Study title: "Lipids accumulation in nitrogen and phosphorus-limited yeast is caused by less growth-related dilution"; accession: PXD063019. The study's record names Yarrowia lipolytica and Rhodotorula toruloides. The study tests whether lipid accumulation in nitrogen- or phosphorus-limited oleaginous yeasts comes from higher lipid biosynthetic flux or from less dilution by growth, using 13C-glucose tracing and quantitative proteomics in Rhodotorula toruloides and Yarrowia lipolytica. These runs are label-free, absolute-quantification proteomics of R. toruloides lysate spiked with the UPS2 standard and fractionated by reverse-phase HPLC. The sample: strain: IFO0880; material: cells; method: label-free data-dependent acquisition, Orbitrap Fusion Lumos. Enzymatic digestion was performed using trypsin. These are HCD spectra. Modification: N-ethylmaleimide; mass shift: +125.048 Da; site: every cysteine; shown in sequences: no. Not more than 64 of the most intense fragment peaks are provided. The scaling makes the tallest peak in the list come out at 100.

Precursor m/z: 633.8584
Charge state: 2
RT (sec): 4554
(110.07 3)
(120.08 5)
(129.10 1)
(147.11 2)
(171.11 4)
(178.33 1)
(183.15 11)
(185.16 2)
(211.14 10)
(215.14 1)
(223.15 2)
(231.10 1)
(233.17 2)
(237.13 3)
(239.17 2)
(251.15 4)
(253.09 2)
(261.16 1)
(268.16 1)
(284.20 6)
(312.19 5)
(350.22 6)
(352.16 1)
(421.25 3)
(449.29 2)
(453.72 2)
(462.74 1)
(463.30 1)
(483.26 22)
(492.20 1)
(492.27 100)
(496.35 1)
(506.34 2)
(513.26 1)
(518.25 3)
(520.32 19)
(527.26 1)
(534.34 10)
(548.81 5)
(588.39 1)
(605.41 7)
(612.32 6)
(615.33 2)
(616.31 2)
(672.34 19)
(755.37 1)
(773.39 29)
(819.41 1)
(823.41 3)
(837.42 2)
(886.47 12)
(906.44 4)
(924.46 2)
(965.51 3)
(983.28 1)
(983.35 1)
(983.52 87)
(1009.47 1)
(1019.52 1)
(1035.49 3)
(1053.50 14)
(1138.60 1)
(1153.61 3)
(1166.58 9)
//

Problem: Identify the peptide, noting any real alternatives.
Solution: LGIPLTPCTVK - 99%

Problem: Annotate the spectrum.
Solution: 492.27: y8^2, 983.52: y8, 773.39: y6, 483.26: y8-H2O^2, 672.34: y5, 886.47: y7, 183.15: IP-CO internal, 211.14: IP internal, 284.20: b3, 312.19: PLT internal, 548.81: y9^2, 171.11: b2, 965.51: y8-H2O, 147.11: y1, 268.16: GIP internal, 755.37: y6-H2O, 215.14: LT internal, 129.10: y1-H2O